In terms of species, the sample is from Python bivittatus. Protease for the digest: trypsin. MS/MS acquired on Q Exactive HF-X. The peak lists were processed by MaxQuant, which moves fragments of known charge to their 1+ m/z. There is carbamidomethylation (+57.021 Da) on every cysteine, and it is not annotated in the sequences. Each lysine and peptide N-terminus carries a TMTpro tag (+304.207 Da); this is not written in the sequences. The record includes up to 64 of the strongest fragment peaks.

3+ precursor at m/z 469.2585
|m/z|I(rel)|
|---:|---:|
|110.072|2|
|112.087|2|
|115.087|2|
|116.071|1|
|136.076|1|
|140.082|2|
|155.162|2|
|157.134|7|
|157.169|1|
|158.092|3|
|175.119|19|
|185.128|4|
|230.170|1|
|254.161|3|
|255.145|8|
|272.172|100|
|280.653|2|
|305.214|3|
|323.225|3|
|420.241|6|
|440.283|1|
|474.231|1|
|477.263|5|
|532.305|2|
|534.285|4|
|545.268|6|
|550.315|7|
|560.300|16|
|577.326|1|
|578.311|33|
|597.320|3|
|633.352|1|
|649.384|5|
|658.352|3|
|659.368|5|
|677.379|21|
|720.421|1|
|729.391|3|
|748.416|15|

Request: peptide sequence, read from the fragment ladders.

The precursor m/z of 469.2585 at charge 3+ translates to a neutral mass of 1404.754 Da.

y series read C-terminus first; origin at water plus a proton (19.018):
y1 175.119: +156.101 = R
y2 272.172: +97.053 = P
y4 474.231: +202.059 = possibly A + M, or D + S
y5 545.268: +71.037 = A
y6 658.352: +113.084 = L/I
y7 729.391: +71.039 = A
From the final y ion to the whole peptide (MH+): 676.37 = a mass that would fit W + W, after taking off the terminal +304.21

Series: b; read from: N-terminus; start: a proton (1.007):
b1 420.241: +419.234 = D with the terminal +304.21
b2 477.263: +57.022 = G
b3 578.311: +101.048 = T
b4 677.379: +99.068 = V
b5 748.416: +71.037 = A

Sequence with mass gaps: DGTVALA<202.059>PR. L = Leu or Ile.

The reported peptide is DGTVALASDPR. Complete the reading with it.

SD weighs 202.059, for the gap of 202.059.
Total: 1404.753 Da calculated, 1404.754 Da from the precursor.

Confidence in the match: 0.99
Assigned peaks: imm R-NH3 = 112.087, int. AL-CO = 157.134, y1-NH3+ = 158.092, y1+ = 175.119, int. AL = 185.128, y2-H2O+ = 254.161, y2-NH3+ = 255.145, y2+ = 272.172, intact tag = 305.214, b1+ = 420.241, y4+ = 474.231, b2+ = 477.263, y5+ = 545.268, a3+ = 550.315, b3-H2O+ = 560.300, b3+ = 578.311, a4+ = 649.384, y6+ = 658.352, b4-H2O+ = 659.368, b4+ = 677.379, a5+ = 720.421, y7+ = 729.391, b5+ = 748.416